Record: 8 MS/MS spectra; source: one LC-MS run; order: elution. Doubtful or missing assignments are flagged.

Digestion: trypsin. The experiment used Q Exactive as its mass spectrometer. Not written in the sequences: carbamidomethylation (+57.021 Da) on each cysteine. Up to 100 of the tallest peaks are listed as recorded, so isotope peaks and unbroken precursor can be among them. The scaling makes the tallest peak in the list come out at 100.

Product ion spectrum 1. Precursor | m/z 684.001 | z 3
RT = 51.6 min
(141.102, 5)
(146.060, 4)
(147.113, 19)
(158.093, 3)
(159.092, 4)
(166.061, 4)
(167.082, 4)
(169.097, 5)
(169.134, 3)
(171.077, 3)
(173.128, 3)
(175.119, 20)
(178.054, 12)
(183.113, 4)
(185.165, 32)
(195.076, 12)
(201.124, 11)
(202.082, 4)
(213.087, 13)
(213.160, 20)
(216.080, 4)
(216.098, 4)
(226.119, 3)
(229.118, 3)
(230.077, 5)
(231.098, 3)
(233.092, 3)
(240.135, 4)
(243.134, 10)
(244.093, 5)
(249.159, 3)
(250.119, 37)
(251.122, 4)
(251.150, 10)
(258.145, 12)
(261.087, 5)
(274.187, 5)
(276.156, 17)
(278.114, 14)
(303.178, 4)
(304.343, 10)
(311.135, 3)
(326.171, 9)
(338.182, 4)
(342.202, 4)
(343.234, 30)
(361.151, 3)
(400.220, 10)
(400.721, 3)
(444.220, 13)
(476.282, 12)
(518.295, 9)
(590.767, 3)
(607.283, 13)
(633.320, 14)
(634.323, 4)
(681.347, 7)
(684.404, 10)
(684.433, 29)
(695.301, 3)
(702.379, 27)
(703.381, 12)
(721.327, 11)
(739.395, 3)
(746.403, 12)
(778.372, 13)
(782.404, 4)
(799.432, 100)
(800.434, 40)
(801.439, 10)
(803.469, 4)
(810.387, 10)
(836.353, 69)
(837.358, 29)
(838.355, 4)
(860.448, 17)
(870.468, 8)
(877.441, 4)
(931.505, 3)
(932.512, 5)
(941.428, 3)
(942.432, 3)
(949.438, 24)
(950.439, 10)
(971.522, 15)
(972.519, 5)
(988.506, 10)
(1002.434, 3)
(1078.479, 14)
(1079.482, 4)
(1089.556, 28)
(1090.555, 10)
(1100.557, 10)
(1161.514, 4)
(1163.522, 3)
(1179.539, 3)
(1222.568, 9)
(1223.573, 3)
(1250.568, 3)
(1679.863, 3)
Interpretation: RESAYNDLETAPPEVTTR selected as M+1
Conf.: firm
Annotated peaks:
799.432 y(7)
836.353 b(7)
800.434 y(7) 13C
837.358 b(7) 13C
702.379 y(6)
949.438 b(8)
175.119 y(1)
971.522 y(9)
1078.479 b(9)
444.220 b(4)
607.283 b(5)
703.381 y(6) 13C
476.282 y(4)
721.327 b(6)
950.439 b(8) 13C
801.439 y(7) 13C2
1100.557 y(10)
400.220 y(7)++
1222.568 a(11)
326.171 internal PEV
870.468 y(8)
972.519 y(9) 13C
1079.482 b(9) 13C
838.355 b(7) 13C2
782.404 y(7)-NH3
1161.514 b(10)-H2O
1179.539 b(10)
1250.568 b(11)
158.093 y(1)-NH3
1223.573 a(11) 13C
400.721 y(7)++ 13C

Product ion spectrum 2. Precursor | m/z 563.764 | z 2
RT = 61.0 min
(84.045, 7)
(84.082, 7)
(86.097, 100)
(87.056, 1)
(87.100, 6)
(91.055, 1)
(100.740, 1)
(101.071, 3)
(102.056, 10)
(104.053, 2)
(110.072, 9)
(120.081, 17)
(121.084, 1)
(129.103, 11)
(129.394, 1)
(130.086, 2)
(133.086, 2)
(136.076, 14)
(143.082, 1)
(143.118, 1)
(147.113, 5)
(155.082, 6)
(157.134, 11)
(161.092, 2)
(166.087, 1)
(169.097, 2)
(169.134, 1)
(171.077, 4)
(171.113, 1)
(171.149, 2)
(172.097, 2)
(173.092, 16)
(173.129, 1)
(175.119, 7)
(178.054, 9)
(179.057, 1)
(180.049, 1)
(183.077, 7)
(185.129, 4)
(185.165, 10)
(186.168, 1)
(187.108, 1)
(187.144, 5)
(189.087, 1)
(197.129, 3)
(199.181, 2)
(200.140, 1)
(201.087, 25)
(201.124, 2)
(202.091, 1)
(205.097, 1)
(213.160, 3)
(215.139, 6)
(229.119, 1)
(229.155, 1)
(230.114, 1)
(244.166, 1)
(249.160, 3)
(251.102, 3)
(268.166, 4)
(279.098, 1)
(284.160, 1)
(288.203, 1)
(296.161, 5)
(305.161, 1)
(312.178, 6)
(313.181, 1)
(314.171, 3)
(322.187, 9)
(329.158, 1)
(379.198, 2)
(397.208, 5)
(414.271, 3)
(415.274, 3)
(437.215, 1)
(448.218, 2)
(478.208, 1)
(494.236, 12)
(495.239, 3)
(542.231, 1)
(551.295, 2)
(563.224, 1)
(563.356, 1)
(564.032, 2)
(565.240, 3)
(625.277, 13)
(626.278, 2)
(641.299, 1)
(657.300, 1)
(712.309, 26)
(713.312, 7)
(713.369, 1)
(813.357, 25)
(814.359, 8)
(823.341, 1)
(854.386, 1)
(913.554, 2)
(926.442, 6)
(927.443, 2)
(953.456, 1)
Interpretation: EALTSMGDRF
Conf.: firm
Annotated peaks:
86.097 immonium L/I
712.309 y(6)
201.087 b(2)
813.357 y(7)
120.081 immonium F
173.092 a(2)
625.277 y(5)
494.236 y(4)
157.134 internal AL-CO
102.056 a(1)
322.187 y(2)
814.359 y(7) 13C
713.312 y(6) 13C
84.045 immonium E-H2O
183.077 b(2)-H2O
87.100 immonium L/I 13C
926.442 y(8)
215.139 internal LT
187.144 internal LT-CO
397.208 b(4)-H2O
296.161 b(3)-H2O
185.129 internal AL
171.077 internal TS-H2O
197.129 internal LT-H2O
314.171 b(3)
495.239 y(4) 13C
626.278 y(5) 13C
161.092 internal TS-CO
104.053 immonium M
927.443 y(8) 13C
202.091 b(2) 13C
189.087 internal TS
437.215 y(3)
305.161 y(2)-NH3
166.087 y(1)
121.084 immonium F 13C
329.158 internal GDR

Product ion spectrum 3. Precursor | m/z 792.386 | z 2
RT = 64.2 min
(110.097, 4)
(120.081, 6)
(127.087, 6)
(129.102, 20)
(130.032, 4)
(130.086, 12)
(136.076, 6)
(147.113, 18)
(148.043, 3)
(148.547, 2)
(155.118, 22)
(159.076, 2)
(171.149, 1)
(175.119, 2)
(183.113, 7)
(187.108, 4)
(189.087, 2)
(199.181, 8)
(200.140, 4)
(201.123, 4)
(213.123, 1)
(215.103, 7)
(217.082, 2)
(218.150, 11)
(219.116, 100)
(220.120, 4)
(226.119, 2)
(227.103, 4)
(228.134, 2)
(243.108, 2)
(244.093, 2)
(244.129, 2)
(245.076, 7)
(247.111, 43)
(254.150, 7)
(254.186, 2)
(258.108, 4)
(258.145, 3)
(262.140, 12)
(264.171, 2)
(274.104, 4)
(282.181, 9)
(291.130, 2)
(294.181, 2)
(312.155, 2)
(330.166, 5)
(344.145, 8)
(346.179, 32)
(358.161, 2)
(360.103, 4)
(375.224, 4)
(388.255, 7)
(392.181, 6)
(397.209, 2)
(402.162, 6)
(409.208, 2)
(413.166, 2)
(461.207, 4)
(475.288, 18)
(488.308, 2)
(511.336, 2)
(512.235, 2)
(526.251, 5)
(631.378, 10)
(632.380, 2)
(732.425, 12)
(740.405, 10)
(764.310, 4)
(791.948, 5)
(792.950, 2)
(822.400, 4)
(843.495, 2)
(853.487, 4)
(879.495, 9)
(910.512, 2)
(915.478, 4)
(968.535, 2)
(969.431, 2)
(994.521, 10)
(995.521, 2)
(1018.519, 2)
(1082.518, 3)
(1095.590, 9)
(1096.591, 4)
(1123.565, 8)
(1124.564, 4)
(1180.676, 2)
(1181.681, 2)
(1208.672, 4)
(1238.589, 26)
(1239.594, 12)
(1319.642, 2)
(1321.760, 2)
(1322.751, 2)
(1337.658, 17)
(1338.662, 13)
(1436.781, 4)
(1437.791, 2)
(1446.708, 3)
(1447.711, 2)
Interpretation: no reliable match

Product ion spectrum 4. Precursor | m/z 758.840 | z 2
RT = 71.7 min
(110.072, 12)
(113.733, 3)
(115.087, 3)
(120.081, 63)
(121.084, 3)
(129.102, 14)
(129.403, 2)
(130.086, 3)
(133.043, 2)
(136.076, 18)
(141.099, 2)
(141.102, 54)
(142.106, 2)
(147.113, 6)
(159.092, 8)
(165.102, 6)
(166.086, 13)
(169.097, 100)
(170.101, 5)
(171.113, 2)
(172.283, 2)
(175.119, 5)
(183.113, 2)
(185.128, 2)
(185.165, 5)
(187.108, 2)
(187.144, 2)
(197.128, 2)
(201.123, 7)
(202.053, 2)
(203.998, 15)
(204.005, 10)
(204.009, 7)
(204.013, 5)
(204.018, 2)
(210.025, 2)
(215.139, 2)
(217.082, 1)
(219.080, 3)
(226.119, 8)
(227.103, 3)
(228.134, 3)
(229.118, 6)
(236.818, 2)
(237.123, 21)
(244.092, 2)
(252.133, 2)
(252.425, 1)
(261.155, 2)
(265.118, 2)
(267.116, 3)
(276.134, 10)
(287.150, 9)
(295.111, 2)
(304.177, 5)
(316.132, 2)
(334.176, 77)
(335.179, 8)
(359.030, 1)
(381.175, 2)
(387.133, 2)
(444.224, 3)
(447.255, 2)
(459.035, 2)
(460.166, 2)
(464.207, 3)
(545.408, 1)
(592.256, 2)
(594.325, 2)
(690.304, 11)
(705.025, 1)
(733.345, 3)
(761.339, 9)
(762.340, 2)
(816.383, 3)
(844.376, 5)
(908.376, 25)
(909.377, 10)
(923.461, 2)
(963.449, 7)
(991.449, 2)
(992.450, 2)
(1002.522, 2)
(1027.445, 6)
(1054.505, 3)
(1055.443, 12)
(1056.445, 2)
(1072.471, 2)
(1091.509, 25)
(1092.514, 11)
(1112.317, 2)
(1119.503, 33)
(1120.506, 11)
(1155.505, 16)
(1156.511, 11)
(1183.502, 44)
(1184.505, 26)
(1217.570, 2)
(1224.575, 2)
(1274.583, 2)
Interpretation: FRCPEAM[Oxidation]FQPAF
Conf.: firm
Annotated peaks:
334.176 y(3)
120.081 immonium F
1183.502 b(9)
1119.503 b(9)-CH4SO
1184.505 b(9) 13C
908.376 b(7)
237.123 y(2)
1155.505 a(9)
166.086 y(1)
1055.443 b(8)
690.304 b(5)
1156.511 a(9) 13C
1120.506 b(9)-CH4SO 13C
909.377 b(7) 13C
761.339 b(6)
287.150 b(2)-NH3
335.179 y(3) 13C
1027.445 a(8)
844.376 b(7)-CH4SO
304.177 b(2)
444.224 y(4)-H2O
464.207 b(3)
733.345 a(6)
121.084 immonium F 13C
133.043 immonium C(cam)
762.340 b(6) 13C
991.449 b(8)-CH4SO
381.175 b(6)++
387.133 internal CPE
992.450 b(8)-CH4SO 13C
1056.445 b(8) 13C
592.256 b(9)++

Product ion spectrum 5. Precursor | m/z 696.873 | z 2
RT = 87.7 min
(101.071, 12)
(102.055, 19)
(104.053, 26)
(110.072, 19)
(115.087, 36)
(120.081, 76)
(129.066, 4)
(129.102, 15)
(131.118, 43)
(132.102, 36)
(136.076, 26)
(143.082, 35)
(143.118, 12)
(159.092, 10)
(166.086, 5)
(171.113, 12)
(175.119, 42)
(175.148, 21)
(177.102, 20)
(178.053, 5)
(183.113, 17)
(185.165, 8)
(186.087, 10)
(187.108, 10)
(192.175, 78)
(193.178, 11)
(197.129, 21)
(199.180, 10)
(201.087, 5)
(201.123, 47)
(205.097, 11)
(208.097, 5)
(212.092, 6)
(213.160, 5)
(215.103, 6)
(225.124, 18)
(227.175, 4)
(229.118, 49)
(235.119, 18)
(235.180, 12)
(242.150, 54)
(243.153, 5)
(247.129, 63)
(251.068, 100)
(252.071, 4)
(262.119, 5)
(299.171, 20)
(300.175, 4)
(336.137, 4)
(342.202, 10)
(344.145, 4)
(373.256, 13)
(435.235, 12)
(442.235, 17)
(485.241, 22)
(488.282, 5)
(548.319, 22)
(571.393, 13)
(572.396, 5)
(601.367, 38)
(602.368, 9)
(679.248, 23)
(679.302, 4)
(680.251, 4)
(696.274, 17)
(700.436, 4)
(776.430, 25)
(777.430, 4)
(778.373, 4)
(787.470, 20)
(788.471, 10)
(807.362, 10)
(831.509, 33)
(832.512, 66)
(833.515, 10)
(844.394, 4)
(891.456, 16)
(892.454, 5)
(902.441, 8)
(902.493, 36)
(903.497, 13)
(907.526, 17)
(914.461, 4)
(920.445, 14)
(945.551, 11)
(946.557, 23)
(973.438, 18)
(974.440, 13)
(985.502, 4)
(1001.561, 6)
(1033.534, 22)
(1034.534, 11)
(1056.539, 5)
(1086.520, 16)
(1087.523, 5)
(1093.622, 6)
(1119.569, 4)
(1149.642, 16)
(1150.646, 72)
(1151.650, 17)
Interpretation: no confident match

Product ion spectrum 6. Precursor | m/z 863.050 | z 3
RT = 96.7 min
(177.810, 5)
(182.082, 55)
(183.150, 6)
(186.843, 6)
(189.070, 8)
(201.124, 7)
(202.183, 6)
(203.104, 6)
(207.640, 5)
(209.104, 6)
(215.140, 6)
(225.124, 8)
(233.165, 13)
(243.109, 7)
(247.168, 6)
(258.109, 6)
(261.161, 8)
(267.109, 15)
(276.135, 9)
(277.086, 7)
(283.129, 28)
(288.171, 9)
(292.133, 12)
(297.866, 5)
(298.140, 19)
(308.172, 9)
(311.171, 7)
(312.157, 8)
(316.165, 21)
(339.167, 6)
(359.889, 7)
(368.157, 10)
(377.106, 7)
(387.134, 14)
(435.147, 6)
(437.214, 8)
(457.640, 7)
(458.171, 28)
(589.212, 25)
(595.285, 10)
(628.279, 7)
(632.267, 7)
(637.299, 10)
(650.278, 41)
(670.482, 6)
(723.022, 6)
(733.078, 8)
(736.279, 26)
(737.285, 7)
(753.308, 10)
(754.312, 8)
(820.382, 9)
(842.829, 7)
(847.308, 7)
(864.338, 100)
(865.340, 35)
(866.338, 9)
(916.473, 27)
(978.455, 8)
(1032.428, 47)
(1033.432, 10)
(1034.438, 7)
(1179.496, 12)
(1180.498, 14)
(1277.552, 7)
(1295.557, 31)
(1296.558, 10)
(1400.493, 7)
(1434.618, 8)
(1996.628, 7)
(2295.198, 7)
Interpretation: CPEAMFQPAFLGMESAGIHETTY
Conf.: firm
Annotated peaks:
182.082 y(1)
1032.428 b(9)
650.278 y(5)
1295.557 y(12)
283.129 y(2)
458.171 b(4)
736.279 b(6)
589.212 b(5)
316.165 internal PAF
298.140 internal PEA
267.109 internal HE
1180.498 b(10) 13C
387.134 b(3)
233.165 internal FL-CO
1179.496 b(10)
1296.558 y(12) 13C
1033.432 b(9) 13C
368.157 internal HET
820.382 y(7)
276.135 internal FQ
308.172 internal GIH
437.214 internal GIHE
978.455 y(9)
261.161 internal FL
189.070 internal GM
737.285 b(6) 13C
632.267 y(5)-H2O
1277.552 y(12)-H2O
847.308 b(7)-NH3
1034.438 b(9) 13C2
203.104 internal TT

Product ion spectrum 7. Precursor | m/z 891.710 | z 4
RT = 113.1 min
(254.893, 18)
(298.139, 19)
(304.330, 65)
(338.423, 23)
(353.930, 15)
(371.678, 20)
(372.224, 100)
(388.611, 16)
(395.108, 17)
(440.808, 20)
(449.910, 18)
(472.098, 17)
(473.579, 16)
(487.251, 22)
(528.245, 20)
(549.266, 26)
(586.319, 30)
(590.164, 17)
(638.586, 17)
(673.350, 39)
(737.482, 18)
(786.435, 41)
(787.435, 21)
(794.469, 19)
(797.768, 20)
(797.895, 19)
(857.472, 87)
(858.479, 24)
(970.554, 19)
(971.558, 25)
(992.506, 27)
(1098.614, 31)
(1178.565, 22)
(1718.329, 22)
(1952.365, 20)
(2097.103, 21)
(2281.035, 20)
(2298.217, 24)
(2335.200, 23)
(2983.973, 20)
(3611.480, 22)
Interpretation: AYGSGLSSGIVGEPAEFTVNALEAGSGALALSVDGPAK selected as M+1
Conf.: good
Annotated peaks:
372.224 y(4)
857.472 y(9)
786.435 y(8)
673.350 y(7)
1098.614 y(12)
586.319 y(6)
992.506 b(11)
549.266 b(6)
971.558 y(10) 13C
858.479 y(9) 13C
487.251 y(5)
1178.565 b(13)
787.435 y(8) 13C
970.554 y(10)
298.139 internal EPA

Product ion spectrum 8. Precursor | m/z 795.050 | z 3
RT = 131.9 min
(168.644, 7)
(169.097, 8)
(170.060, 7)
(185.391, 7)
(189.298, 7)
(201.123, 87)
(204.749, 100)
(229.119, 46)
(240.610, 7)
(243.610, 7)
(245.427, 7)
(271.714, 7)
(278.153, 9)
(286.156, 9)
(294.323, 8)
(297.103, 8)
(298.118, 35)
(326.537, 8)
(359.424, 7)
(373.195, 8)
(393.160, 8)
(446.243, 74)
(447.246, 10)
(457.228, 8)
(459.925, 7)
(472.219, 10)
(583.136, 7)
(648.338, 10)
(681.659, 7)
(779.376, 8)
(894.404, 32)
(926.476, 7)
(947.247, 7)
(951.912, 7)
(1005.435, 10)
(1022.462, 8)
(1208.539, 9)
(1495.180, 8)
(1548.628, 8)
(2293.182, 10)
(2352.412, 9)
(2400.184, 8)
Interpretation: DLLDWGLDFVWQDMTTPAMK selected as M+1
Conf.: good
Annotated peaks:
201.123 a(2)
446.243 y(4)
229.119 b(2)
894.404 y(8)
1005.435 y(9)-NH3
472.219 internal LDWG
648.338 y(6)
447.246 y(4) 13C
1208.539 y(10)
278.153 y(2)
286.156 internal VW
457.228 b(4)
779.376 y(7)
169.097 internal PA
1022.462 y(9)